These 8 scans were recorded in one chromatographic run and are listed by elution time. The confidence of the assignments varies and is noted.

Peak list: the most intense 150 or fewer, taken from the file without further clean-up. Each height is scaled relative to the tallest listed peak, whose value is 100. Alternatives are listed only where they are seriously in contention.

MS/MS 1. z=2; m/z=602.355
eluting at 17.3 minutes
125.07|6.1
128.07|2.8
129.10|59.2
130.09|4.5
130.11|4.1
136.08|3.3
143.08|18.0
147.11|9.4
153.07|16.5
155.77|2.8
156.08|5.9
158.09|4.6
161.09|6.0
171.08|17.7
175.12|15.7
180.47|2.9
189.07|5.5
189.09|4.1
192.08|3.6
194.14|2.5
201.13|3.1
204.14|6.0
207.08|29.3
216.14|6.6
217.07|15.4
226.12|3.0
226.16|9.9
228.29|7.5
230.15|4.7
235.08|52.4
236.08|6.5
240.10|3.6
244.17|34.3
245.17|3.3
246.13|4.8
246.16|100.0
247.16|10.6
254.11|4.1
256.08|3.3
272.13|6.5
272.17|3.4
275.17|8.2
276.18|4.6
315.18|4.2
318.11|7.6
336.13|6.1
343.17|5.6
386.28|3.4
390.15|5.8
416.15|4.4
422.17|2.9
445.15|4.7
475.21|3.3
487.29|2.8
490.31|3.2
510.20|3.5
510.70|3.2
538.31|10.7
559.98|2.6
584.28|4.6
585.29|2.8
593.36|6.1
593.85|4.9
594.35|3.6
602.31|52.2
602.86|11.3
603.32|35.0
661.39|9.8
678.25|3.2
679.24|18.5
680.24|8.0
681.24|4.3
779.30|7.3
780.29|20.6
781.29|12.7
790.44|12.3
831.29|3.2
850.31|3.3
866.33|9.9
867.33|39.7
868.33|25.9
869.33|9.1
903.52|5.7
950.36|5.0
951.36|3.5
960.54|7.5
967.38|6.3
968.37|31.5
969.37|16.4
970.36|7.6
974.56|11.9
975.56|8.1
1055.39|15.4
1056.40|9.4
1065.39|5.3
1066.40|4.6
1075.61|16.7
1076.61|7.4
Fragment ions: 129.10 y1-H2O+, 130.09 y1-NH3+, 130.11 y1-H2O+ iso1, 147.11 y1+, 226.16 y2-H2O+, 230.15 b2+, 244.17 y2+, 245.17 y2+ iso1, 538.31 y10++, 593.36 precursor-H2O++, 661.39 y6+, 790.44 y7+, 903.52 y8+, 960.54 b9+, 974.56 y9+, 975.56 y9+ iso1, 1075.61 y10+, 1076.61 y10+ iso1
Interpretation: KTAIETTSKPK
Match confidence: 0.99
Backbone bonds with an ion: 7 of 10
Protein: Short-chain dehydrogenase/reductase (BmSDR1, D4Q9I1)
Neutral mass: 1202.695 Da

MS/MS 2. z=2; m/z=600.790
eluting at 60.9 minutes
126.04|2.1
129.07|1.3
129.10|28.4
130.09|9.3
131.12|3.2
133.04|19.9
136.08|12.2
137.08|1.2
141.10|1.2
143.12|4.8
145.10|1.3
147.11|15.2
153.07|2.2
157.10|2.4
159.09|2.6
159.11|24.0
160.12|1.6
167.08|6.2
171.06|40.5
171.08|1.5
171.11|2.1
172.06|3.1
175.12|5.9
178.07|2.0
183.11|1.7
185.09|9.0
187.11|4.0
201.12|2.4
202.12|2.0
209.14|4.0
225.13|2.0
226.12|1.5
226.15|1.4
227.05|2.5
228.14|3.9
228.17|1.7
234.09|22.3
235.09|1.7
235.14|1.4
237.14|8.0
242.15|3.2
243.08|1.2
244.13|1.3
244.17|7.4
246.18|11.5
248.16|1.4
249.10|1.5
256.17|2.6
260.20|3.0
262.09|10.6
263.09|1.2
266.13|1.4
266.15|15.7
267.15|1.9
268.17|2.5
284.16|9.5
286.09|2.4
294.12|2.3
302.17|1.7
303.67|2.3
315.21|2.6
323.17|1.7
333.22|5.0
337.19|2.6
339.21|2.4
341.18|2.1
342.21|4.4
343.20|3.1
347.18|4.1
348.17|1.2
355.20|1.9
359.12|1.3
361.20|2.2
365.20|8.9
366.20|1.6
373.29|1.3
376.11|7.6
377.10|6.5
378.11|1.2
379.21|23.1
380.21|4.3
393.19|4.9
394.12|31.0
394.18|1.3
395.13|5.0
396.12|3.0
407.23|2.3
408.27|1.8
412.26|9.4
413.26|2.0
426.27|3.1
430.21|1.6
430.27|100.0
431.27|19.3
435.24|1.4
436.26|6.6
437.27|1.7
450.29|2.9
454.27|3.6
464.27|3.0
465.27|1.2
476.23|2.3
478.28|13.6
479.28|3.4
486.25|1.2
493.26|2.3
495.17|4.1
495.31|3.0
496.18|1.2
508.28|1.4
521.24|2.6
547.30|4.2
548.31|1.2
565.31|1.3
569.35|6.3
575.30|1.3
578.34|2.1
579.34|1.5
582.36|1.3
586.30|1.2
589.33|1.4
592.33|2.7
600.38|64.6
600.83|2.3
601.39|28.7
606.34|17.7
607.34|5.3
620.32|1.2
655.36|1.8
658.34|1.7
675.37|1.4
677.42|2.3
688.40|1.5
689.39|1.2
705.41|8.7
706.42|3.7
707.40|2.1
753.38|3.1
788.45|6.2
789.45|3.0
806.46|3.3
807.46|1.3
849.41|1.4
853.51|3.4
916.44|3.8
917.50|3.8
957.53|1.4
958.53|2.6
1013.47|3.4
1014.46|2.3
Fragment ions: 129.10 y1-H2O+, 130.09 y1-NH3+, 136.08 Y immonium, 137.08 Y immonium iso1, 147.11 y1+, 159.11 a2+, 160.12 a2+ iso1, 187.11 b2+, 244.17 y2+, 407.23 y3+, 508.28 y4+, 655.36 y5+, 1013.47 y8+, 1014.46 y8+ iso1
Interpretation: SVDNEFTYPK picked at isotope +1
Match confidence: 0.45
Runners-up: anything else [0.55]
Neutral mass: 1199.565 Da (M+1 peak)

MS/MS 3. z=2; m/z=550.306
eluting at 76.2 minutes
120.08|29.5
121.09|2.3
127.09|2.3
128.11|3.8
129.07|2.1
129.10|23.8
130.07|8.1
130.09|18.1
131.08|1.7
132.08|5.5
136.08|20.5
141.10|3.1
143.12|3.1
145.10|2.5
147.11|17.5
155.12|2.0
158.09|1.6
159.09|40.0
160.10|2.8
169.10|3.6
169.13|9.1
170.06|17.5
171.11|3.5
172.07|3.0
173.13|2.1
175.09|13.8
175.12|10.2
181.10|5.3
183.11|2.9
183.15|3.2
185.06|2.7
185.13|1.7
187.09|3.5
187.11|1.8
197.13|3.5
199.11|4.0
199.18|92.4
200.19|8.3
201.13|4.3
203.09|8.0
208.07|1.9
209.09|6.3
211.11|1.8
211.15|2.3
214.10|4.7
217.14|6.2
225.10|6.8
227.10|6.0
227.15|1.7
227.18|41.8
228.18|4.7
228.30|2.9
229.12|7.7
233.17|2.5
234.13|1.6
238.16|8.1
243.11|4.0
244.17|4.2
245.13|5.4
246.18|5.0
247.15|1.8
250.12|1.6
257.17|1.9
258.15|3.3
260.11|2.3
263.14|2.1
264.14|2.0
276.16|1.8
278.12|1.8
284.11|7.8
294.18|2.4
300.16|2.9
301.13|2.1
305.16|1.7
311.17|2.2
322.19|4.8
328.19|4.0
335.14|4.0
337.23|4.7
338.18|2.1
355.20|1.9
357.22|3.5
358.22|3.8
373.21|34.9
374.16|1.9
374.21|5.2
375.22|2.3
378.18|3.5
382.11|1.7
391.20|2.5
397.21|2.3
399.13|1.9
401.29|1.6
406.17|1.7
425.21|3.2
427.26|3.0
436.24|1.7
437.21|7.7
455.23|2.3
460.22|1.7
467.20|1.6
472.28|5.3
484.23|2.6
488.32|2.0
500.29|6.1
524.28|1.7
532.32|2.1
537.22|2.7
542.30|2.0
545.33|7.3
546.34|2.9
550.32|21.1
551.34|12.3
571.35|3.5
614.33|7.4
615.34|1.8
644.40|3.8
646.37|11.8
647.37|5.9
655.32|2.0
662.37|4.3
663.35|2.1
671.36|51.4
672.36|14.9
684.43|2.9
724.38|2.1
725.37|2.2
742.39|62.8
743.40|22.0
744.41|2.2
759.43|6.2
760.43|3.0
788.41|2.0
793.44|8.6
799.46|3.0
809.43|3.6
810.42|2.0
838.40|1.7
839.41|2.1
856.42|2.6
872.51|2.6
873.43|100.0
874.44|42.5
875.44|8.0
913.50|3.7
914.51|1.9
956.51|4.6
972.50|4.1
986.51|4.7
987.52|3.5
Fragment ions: 129.10 y1-H2O+, 130.09 y1-NH3+, 147.11 y1+, 199.11 a2+, 209.09 b2-H2O+, 227.10 b2+, 246.18 y2+, 357.22 y3-H2O+, 375.22 y3+, 437.21 b4-H2O+, 488.32 y4+, 545.33 y5+, 546.34 y5+ iso1, 644.40 y6+, 724.38 b7+, 759.43 y7+, 760.43 y7+ iso1, 872.51 y8+
Interpretation: EPIDVGIEVK picked at isotope +1
Match confidence: 0.85
Runners-up: anything else [0.15]
Backbone bonds with an ion: 8 of 9
Protein: Alanine--glyoxylate aminotransferase 2, mitochondrial (A0A8R1WNA8)
Neutral mass: 1098.597 Da (M+1 peak)

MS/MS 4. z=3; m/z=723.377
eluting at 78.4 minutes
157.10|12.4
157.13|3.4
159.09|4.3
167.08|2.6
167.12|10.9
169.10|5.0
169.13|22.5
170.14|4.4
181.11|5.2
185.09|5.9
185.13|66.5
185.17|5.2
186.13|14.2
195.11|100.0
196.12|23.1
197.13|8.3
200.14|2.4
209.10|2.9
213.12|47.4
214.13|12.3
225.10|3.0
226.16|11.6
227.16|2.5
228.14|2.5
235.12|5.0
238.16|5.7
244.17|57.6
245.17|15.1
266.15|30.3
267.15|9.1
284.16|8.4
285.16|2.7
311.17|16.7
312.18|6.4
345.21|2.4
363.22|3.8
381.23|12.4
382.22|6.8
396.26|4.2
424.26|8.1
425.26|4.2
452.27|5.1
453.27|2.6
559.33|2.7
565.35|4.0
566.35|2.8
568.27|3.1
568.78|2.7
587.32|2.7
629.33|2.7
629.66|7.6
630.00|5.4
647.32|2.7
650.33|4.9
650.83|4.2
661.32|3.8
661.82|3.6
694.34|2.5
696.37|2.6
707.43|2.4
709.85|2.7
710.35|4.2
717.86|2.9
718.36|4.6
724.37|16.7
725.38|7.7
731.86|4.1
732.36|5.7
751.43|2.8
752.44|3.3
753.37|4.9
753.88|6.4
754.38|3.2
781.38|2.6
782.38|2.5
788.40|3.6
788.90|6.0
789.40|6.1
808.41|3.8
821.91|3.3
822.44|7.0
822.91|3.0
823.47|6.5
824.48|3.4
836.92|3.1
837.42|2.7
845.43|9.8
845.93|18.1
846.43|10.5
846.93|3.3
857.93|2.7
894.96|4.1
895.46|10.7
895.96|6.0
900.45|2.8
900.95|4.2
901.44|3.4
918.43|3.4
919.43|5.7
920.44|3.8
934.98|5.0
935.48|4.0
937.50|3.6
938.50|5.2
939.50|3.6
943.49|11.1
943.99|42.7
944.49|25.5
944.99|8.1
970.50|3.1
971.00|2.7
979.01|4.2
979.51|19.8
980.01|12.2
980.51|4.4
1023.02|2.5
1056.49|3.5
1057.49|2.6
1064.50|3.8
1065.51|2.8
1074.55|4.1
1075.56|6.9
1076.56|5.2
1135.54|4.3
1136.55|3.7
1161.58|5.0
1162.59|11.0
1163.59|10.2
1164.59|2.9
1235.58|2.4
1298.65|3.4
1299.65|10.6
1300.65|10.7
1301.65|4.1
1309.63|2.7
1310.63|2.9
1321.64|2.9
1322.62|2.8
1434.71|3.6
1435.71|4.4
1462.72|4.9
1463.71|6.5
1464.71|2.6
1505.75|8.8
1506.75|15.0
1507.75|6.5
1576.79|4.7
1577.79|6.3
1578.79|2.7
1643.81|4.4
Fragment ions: 732.36 y11++, 836.92 y13-H2O++, 837.42 y13-H2O++ iso1, 845.93 y13++, 846.43 y13++ iso1, 846.93 y13++ iso2, 895.46 y14++, 895.96 y14++ iso1, 1463.71 y11+, 1464.71 y11+ iso1
Interpretation: IQHVQVTC(cam)KSK(cam)LDHDFR
Match confidence: 0.20
Runners-up: IQHVQVTC(cam)KSKLDH(cam)DFR [0.10]; anything else [0.70]
The doubt is over which residue is modified.
Neutral mass: 2167.109 Da

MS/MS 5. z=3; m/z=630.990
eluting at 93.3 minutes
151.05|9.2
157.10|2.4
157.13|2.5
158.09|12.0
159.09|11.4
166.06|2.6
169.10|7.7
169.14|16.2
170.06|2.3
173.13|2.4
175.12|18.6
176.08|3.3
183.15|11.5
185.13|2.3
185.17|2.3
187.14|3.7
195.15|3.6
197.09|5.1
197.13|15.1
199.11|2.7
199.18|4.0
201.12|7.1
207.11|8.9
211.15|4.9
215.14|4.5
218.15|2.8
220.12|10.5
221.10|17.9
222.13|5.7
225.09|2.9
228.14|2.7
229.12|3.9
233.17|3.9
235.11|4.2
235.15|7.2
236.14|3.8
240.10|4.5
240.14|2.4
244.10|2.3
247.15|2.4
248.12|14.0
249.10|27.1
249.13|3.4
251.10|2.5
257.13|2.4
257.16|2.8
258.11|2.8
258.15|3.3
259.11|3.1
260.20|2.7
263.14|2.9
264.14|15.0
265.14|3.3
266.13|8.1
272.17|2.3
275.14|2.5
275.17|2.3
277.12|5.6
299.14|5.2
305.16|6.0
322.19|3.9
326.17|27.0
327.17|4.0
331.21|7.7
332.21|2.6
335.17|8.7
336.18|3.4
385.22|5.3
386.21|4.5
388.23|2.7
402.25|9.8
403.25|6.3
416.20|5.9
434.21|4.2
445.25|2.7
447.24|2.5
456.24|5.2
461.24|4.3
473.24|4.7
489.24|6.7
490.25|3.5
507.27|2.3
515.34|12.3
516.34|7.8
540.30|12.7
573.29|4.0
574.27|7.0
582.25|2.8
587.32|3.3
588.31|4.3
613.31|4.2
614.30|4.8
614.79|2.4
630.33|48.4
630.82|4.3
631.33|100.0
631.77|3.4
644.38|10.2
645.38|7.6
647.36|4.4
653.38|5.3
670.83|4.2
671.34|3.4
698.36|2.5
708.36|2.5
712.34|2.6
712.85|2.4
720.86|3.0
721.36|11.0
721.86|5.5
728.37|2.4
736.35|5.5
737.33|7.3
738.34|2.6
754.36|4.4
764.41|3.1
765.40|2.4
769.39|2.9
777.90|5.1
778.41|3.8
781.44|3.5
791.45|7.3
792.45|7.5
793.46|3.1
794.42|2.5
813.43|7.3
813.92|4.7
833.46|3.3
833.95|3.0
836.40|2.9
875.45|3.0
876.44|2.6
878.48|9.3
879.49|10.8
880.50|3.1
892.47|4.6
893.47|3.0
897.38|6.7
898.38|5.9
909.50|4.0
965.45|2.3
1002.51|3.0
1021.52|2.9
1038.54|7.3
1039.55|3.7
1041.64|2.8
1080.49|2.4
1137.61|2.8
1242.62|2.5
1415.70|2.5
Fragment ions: 248.12 b2-H2O+, 249.10 b2-NH3+, 257.16 y2-H2O+, 258.15 y2-NH3+, 266.13 b2+, 275.17 y2+, 326.17 PLD internal, 327.17 PLD internal iso1, 385.22 y3-H2O+, 489.24 PLDY internal, 507.27 QQIH internal, 540.30 y4+, 573.29 b5-H2O+, 574.27 b5-NH3+, 653.38 y5+, 708.36 y11++, 736.35 b6-H2O+, 737.33 b6-NH3+, 738.34 b6-NH3+ iso1, 754.36 b6+, 764.41 y6-NH3+, 781.44 y6+, 813.43 y13++, 813.92 y13++ iso1, 836.40 b7-NH3+, 892.47 y7-NH3+, 893.47 y7-NH3+ iso1, 909.50 y7+, 965.45 b8-NH3+, 1021.52 y8-NH3+, 1038.54 y8+, 1039.55 y8+ iso1, 1137.61 y9+, 1415.70 y11+
Interpretation: QHPLDYVEQQIHQQK
Match confidence: 0.99
Backbone bonds with an ion: 9 of 14
Neutral mass: 1889.948 Da

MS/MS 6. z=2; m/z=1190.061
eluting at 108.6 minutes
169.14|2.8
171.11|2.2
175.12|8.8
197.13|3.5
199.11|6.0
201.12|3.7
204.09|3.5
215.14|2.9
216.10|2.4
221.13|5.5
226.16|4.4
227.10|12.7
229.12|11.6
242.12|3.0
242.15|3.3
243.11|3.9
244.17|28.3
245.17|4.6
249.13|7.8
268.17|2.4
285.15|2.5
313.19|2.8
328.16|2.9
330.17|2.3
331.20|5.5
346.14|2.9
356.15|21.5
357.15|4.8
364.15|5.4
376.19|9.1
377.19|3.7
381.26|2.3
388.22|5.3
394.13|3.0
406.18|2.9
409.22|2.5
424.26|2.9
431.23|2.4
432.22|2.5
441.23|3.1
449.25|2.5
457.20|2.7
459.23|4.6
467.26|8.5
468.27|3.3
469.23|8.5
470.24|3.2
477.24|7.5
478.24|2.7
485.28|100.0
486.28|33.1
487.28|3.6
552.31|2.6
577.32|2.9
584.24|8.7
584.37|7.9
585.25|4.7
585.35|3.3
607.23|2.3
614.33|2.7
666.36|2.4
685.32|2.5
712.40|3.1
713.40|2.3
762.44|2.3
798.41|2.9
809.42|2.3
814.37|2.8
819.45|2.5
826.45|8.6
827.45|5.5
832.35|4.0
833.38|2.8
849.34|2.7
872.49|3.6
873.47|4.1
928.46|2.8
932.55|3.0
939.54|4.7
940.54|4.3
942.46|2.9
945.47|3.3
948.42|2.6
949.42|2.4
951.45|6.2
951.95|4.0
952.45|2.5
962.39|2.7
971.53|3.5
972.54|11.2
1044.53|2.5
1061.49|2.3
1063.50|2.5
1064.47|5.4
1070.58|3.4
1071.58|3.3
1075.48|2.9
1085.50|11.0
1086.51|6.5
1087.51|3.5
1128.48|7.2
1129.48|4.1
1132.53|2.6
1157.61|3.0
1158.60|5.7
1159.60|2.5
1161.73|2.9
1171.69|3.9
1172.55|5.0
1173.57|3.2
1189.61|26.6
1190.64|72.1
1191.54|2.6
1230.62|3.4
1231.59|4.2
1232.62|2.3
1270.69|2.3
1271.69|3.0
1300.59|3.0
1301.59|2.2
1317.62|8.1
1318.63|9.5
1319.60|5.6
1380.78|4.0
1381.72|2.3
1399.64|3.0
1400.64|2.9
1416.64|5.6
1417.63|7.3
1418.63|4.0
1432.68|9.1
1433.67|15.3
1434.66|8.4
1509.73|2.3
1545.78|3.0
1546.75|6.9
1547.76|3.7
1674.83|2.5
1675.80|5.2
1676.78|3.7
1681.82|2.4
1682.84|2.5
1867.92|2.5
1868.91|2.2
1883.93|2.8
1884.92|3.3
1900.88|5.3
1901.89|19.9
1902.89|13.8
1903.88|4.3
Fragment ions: 201.12 a2+, 226.16 y2-H2O+, 229.12 b2+, 242.12 PGS internal, 244.17 y2+, 245.17 y2+ iso1, 313.19 y3-H2O+, 331.20 y3+, 346.14 DFT-H2O internal, 356.15 PEE internal, 364.15 DFT internal, 376.19 b3+, 377.19 b3+ iso1, 388.22 y4+, 449.25 a4+, 457.20 TPEE internal, 459.23 b4-H2O+, 467.26 y5-H2O+, 468.27 y5-H2O+ iso1, 469.23 PEEI internal, 470.24 PEEI internal iso1, 477.24 b4+, 478.24 b4+ iso1, 485.28 y5+, 486.28 y5+ iso1, 487.28 y5+ iso2, 685.32 b6-H2O+, 712.40 y7+, 713.40 y7+ iso1, 809.42 y8-NH3+, 814.37 b7-H2O+, 826.45 y8+, 827.45 y8+ iso1, 939.54 y9+, 940.54 y9+ iso1, 945.47 b8+, 1070.58 y10+, 1071.58 y10+ iso1, 1132.53 y20++, 1230.62 y11+, 1300.59 y12-NH3+, 1301.59 y12-NH3+ iso1, 1317.62 y12+, 1318.63 y12+ iso1, 1432.68 y13+, 1433.67 y13+ iso1, 1545.78 y14+, 1900.88 y17+, 1901.89 y17+ iso1, 1902.89 y17+ iso2, 1903.88 y17+ iso3
Interpretation: LDFTPEEIDSC(cam)MLNQVPGSPK picked at isotope +2
Match confidence: 0.70
Runners-up: LDFTPEEIDSC(cam)MLN(deam)QVPGSPK picked at isotope +1 [0.25]
Either deamidation, or the instrument picked a heavier isotope.
Protein: (S)-3-amino-2-methylpropionate transaminase (A0A8R2ASE3)
Neutral mass: 2378.107 Da (M+2 peak)

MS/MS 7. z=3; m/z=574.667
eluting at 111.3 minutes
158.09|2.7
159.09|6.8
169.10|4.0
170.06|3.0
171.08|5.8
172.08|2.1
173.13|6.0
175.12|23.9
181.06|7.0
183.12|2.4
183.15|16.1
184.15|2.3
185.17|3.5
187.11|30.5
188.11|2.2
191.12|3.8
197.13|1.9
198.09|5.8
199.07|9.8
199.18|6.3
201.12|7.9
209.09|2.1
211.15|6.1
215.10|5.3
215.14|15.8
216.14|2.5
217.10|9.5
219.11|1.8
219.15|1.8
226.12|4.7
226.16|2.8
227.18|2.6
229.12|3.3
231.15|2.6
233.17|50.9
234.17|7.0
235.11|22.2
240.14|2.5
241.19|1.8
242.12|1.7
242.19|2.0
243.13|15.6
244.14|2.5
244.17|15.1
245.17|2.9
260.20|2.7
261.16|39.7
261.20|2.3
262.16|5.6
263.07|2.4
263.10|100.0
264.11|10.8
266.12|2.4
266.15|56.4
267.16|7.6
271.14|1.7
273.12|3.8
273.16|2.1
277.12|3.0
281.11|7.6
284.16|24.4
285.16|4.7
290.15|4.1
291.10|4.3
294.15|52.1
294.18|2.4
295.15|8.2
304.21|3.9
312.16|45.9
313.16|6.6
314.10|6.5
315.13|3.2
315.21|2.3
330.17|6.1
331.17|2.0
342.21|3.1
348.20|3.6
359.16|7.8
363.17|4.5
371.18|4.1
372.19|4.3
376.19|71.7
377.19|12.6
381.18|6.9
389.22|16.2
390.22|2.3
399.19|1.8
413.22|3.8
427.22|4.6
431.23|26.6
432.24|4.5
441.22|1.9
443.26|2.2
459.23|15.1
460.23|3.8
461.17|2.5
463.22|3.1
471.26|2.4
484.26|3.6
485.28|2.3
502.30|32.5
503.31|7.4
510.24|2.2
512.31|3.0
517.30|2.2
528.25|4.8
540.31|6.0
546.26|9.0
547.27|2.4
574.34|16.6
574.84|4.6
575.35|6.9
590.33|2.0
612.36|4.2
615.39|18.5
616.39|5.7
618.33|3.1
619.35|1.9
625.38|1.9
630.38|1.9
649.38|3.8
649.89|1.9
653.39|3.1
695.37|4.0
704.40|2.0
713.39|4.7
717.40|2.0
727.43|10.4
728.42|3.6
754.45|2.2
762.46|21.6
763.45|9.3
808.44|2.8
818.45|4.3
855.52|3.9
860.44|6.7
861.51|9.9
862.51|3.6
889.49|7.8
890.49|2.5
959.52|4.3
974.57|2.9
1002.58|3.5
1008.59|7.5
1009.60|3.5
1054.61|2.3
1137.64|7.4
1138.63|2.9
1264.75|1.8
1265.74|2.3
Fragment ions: 158.09 y1-NH3+, 175.12 y1+, 215.14 a2+, 216.14 a2+ iso1, 243.13 b2+, 244.14 b2+ iso1, 273.12 y2-NH3+, 284.16 b5-NH3++, 290.15 y2+, 342.21 VNK internal, 348.20 b6-H2O++, 372.19 y3-NH3+, 376.19 EFV internal, 377.19 EFV internal iso1, 389.22 y3+, 390.22 y3+ iso1, 471.26 b8-H2O++, 485.28 y4-NH3+, 502.30 y4+, 503.31 y4+ iso1, 615.39 y5+, 616.39 y5+ iso1, 713.39 b6+, 762.46 y6+, 763.45 y6+ iso1, 959.52 b8+, 1008.59 y8+, 1009.60 y8+ iso1, 1137.64 y9+, 1138.63 y9+ iso1, 1265.74 y10+
Interpretation: IEVNKEFVFLIVDR picked at isotope +1
Match confidence: 0.90
Backbone bonds with an ion: 10 of 13
Protein: Serpin-32 (C0J8I1)
Neutral mass: 1720.979 Da (M+1 peak)

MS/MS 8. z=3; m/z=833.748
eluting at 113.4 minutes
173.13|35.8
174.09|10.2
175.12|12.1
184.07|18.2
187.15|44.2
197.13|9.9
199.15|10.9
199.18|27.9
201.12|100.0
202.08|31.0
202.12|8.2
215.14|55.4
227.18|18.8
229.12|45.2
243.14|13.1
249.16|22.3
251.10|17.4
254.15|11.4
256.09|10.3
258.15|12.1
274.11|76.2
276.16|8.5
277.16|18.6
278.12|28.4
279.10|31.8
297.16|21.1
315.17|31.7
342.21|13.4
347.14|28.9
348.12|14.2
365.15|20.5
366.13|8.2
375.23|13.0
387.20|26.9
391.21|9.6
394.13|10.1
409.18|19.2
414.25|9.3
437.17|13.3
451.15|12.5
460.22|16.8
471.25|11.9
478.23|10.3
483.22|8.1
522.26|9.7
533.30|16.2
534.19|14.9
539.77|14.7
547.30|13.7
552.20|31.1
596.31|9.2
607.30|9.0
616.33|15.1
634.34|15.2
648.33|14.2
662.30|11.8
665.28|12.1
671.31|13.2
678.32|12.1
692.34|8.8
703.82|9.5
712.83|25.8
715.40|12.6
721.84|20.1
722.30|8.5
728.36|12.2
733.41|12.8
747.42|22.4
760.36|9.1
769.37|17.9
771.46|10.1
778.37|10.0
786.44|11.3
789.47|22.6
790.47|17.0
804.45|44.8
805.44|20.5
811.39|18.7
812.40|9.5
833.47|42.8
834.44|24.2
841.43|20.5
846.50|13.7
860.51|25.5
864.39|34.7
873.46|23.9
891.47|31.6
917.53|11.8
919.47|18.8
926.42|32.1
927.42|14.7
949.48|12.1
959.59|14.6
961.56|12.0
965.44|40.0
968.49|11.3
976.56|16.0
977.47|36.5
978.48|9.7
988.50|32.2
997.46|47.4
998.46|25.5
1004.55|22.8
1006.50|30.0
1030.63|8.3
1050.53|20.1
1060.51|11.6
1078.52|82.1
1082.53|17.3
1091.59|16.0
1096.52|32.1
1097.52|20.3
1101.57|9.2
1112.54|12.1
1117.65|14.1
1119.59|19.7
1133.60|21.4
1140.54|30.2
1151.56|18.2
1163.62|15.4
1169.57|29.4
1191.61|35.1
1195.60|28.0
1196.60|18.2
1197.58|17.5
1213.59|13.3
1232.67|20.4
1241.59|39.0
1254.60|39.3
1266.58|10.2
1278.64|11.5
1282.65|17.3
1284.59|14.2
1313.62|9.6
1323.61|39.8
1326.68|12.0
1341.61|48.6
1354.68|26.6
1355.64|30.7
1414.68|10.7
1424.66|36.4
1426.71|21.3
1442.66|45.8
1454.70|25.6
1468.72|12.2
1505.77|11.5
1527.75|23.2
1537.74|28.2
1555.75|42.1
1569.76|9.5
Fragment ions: 201.12 a2+, 229.12 b2+, 258.15 y2-H2O+, 276.16 y2+, 342.21 b3+, 375.23 y3+, 471.25 b4+, 533.30 y5+, 539.77 y10-H2O++, 648.33 y6+, 728.36 b6+, 811.39 y7+, 812.40 y7+ iso1, 841.43 b7+, 926.42 y8+, 927.42 y8+ iso1, 997.46 y9+, 998.46 y9+ iso1, 1006.50 y18-NH3++, 1078.52 y10-H2O+, 1096.52 y10+, 1097.52 y10+ iso1, 1195.60 y11+, 1196.60 y11+ iso1
Interpretation: DILEEQLYNSVVVADYDSAVEK
Match confidence: 0.99
Backbone bonds with an ion: 14 of 21
Neutral mass: 2498.222 Da

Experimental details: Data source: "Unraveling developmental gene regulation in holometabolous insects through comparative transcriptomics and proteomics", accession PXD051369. Material from Bombyx mori was analysed. Digestion of the proteins employed trypsin. Acquisition details: instrument Orbitrap Exploris 480, fragmentation HCD.